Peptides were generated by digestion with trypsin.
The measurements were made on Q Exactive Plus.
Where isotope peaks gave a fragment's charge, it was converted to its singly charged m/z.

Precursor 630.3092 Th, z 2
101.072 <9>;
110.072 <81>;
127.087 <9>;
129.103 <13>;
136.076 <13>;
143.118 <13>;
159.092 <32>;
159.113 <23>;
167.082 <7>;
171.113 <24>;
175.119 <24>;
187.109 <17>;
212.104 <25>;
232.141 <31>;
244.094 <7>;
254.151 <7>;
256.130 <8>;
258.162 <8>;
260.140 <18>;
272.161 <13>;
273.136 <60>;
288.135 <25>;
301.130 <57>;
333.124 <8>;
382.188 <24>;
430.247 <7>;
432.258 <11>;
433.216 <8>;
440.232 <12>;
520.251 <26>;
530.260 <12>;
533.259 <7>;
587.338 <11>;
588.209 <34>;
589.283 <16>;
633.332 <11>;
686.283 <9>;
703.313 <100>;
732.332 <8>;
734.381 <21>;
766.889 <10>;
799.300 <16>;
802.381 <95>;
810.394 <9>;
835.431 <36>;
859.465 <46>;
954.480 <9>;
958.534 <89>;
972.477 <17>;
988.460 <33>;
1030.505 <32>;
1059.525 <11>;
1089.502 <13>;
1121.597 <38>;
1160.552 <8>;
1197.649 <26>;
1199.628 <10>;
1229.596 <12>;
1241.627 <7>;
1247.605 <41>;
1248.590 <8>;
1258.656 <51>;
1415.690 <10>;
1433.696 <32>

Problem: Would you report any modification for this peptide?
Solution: None to report.

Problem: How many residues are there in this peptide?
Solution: It has 12 residues.

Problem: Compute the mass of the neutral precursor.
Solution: The expression (m/z − 1.00728) × 2 evaluates to 1258.604 Da.

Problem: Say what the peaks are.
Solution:
y1: 175.12
y2: 232.14
y7: 703.31
y8: 802.38
y9: 988.46
y10: 1089.50
y11: 1160.55
b2: 171.11
b3: 272.16
y7-NH3: 686.28
b3-H2O: 254.15
b4-H2O: 440.23
a2: 143.12
int ADG: 244.09
imm(W): 159.09

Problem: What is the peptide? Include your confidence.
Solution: VATWVNGNADGR, probability 99%

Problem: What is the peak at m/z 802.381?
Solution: The ion y8 gives the peak at m/z 802.381; it corresponds to the last 8 residues (VNGNADGR), charge 1+.